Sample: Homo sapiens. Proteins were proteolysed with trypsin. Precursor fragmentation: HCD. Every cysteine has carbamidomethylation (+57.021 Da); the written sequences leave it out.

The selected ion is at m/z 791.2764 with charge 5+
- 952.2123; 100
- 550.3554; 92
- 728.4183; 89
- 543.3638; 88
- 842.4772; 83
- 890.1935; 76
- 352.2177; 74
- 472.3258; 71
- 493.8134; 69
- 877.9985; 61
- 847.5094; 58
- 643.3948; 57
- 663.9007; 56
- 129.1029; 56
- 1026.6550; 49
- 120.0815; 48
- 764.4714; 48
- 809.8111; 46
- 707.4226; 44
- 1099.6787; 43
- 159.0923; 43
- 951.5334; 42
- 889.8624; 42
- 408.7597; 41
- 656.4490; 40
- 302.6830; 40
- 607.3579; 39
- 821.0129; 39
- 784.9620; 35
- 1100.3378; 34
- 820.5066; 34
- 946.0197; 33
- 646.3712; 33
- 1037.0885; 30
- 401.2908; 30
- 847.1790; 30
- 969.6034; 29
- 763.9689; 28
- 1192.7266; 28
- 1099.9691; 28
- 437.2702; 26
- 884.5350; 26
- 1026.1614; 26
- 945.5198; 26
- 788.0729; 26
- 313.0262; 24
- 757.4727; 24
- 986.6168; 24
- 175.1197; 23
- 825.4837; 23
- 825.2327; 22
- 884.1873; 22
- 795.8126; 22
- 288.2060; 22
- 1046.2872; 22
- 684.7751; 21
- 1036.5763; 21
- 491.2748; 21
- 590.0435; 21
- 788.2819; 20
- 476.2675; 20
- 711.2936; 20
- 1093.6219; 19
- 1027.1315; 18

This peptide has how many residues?
Residue count: 36.

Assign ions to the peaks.
175.1197 = y1+ +R; 288.2060 = y2+ +L; 401.2908 = y3+ +L; 472.3258 = y4+ +A; 543.3638 = y5+ +A; 656.4490 = y6+ +L; 607.3579 = y11++; 663.9007 = y12++ +L; 728.4183 = y13++ +E; 784.9620 = y14++ +I; 842.4772 = y15++ +D; 877.9985 = y16++ +A; 951.5334 = y17++ +F; 1036.5763 = y19++ +GL; 847.1790 = y23+++; 889.8624 = y24+++ +Q; 1046.2872 = y28+++; 491.2748 = b5+; 302.6830 = b6++ +L; 352.2177 = b7++ +V; 408.7597 = b8++ +L; 437.2702 = b9++ +G; 986.6168 = b10+ +L; 493.8134 = b10++; 550.3554 = b11++ +L; 643.3948 = b12++ +W; 707.4226 = b13++ +Q; 763.9689 = b14++ +I; 820.5066 = b15++ +I; 590.0435 = b16+++ +K; 969.6034 = b18++ +IG; 1026.1614 = b19++ +L; 1192.7266 = b22++ +FAD; 120.0815 = imm F; 159.0923 = imm W; 764.4714 = b14++ 13C; 821.0129 = b15++ 13C; 847.5094 = y23+++ 13C; 890.1935 = y24+++ 13C; 1026.6550 = b19++ 13C

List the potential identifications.
AGKPHLVLGLLWQIIKIGLFADIELSRNEALAALLR
Confidence in the match: very high

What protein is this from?
Plastin-3 (PLS3, P13797), residues 221 to 256.

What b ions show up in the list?
b5, b6, b7, b8, b9, b10, b11, b12, b13, b14, b15, b16, b18, b19 and b22.

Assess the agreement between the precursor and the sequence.
By calculation the m/z is 791.2711, which means an error of +6.7 ppm.

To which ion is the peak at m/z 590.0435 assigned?
At m/z 590.0435: b16+++, corresponding to the first 16 residues (AGKPHLVLGLLWQIIK), charge 3+.